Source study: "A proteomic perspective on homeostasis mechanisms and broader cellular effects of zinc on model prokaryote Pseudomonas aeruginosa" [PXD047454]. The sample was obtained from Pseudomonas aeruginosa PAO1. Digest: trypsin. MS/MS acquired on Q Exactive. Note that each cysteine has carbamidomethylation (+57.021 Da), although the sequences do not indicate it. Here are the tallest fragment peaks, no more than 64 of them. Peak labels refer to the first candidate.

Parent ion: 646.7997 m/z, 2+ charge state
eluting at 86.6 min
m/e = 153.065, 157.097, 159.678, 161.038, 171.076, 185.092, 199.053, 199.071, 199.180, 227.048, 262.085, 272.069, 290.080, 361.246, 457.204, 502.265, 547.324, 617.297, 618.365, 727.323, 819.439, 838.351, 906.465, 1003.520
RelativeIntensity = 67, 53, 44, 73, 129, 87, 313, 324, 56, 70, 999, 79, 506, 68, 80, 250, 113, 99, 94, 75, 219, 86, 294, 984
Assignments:
a2+: 262.085
y9+: 1003.520
b2+: 290.080
y8+: 906.465
y9++: 502.265
y7+: 819.439
y4+: 547.324
y5+: 618.365
int PS: 185.092
int PSSNA: 457.204
b2-H2O+: 272.069
y3+: 361.246
int PS-CO: 157.097
Proposed peptides:
- CEPSSNAWTLK 0.99
Modifications: only the fixed ones | Elemental formula: C55H85N15O19S | Mass error: -1.4 ppm | Share of listed intensity explained: 74% | Bond coverage: 6 of 10 | Organism: Pseudomonas aeruginosa | Precursor neutral mass: 1291.585 Da | Stretches of unproven order: C1-E2, S5-N6, T9-K11